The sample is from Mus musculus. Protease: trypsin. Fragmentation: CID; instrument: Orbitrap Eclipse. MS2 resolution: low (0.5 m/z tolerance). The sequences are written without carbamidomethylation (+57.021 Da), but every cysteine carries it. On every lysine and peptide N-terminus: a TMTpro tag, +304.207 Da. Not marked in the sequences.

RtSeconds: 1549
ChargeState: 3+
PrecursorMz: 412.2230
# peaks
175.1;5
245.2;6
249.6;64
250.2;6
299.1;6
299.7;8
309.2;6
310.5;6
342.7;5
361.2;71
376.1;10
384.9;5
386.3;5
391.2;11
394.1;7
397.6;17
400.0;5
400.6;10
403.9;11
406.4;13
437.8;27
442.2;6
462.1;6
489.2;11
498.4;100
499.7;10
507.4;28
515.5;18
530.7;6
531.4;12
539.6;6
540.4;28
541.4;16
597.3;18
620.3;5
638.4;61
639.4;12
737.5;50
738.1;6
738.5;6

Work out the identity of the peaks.
  175.1 y1
  361.2 y3
  498.4 y4
  249.6 y4(2+)
  597.3 y5
  299.1 y5(2+)
  406.4 b1
  507.4 b2
  638.4 b3
  737.5 b4
  437.8 b5(2+)
  639.4 b3 isotope

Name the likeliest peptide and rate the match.
1. TTMVHGER (confidence 0.99)

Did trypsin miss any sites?
Missed cleavages: none.

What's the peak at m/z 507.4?
For m/z 507.4, the assignment is b2: the first 2 residues (TT), charge 1+.